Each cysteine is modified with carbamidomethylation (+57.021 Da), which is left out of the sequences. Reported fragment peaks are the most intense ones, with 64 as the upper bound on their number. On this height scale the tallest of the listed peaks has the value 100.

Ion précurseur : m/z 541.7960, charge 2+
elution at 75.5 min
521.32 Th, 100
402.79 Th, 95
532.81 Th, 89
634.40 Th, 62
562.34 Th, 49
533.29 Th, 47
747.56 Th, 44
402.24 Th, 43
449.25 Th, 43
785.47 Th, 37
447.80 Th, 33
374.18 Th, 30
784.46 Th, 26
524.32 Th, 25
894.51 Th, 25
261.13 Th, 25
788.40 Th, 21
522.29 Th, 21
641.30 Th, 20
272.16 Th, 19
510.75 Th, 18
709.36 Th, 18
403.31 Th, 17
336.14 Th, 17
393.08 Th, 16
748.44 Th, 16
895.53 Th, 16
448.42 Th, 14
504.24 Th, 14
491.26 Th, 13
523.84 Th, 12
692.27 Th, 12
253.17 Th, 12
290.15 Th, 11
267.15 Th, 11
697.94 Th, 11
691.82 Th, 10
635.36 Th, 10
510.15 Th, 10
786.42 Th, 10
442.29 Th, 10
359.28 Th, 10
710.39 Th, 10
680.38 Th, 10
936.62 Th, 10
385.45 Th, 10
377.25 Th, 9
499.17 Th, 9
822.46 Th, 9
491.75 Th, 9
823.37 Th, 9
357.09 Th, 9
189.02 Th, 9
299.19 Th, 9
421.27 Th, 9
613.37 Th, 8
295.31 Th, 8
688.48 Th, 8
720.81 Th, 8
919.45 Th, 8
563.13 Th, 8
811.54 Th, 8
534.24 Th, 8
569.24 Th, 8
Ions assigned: 261.13: y2, 374.18: y3, 521.32: y4, 634.40: y5, 747.56: y6, 894.51: y7, 447.80: y7^2+, 491.26: y8^2+, 189.02: b2, 336.14: b3, 449.25: b4, 562.34: b5, 709.36: b6, 822.46: b7, 936.62: b8, 504.24: y4-NH3, 919.45: b8-NH3, 532.81: precursor-H2O^2+, 522.29: y4 M+1, 635.36: y5 M+1, 710.39: b6 M+1, 748.44: y6 M+1, 895.53: y7 M+1
Ranking: {"TSM[Oxidation]ILFLNK": "99%"}
PTMs: oxidation on M3; Matched intensity: 50%; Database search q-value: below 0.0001; Source protein: Uncharacterized protein (AB1Y20_019981, A0AB34JTT7); Position in protein: 262-270; Protein's organism: Prymnesium parvum; Neutral mass: 1081.577 Da; Stretches of unproven order: none

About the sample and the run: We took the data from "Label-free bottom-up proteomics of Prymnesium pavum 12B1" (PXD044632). The sample was prepared from Prymnesium parvum. Recorded for this sample: strain: 12B1; material: lyophilized cell pellet; extract: tryptic peptides (urea/SDS lysate). Digested with trypsin. The fragmentation method was CID, and the measurements were made on Orbitrap Fusion. MS2 resolution: low (0.5 m/z tolerance).